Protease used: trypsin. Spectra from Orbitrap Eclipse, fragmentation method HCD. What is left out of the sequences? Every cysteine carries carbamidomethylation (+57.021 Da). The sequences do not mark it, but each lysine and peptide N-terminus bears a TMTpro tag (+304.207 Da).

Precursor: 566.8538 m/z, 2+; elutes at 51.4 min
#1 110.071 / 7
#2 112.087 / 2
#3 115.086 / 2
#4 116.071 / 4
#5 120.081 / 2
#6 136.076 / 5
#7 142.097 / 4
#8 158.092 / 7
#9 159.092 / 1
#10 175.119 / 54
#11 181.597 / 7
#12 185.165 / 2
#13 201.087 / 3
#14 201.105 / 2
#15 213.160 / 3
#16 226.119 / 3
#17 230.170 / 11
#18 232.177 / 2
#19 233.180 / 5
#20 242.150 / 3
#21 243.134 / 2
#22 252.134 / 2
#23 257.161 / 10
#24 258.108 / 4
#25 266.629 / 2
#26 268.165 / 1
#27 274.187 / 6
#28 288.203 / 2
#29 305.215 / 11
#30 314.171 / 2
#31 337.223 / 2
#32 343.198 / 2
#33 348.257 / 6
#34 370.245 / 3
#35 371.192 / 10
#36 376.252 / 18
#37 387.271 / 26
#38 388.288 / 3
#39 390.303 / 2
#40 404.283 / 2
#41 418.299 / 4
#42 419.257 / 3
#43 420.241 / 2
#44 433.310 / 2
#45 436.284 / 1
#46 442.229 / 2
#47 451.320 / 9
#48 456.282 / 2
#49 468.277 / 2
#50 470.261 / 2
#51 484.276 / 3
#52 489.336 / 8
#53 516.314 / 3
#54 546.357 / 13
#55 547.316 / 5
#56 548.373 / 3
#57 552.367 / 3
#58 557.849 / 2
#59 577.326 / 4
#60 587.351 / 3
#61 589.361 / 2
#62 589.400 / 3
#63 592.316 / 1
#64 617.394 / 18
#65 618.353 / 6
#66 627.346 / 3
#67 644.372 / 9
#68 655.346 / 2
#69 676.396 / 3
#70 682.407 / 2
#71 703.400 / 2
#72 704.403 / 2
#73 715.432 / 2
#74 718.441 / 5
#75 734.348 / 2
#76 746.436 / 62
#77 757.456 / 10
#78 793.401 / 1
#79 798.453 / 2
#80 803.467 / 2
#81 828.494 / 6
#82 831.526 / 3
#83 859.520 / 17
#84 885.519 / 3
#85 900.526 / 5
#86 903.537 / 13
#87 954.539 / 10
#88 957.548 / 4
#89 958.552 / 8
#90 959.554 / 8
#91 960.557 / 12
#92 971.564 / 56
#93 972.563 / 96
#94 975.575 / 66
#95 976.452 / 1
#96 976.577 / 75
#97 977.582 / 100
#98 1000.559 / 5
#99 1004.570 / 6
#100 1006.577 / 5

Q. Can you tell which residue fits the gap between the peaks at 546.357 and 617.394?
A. The two peaks differ by 71.037; this matches alanine (A), residue mass 71.037.

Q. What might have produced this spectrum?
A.
  ALGAEIVR (confidence 0.99)

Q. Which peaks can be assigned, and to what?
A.
* 175.119 = y(1)+
* 274.187 = y(2)+
* 387.271 = y(3)+
* 516.314 = y(4)+
* 587.351 = y(5)+
* 644.372 = y(6)+
* 757.456 = y(7)+
* 376.252 = b(1)+
* 489.336 = b(2)+
* 546.357 = b(3)+
* 617.394 = b(4)+
* 746.436 = b(5)+
* 859.520 = b(6)+
* 158.092 = y(1)-NH3+
* 257.161 = y(2)-NH3+
* 370.245 = y(3)-NH3+
* 627.346 = y(6)-NH3+
* 348.257 = a(1)+
* 589.400 = a(4)+
* 718.441 = a(5)+
* 831.526 = a(6)+
* 557.849 = precursor-H2O++
* 242.150 = internal-LGA
* 258.108 = internal-GAE
* 314.171 = internal-AEI
* 371.192 = internal-LGAE
* 112.087 = Imm-R-NH3
* 305.215 = intact tag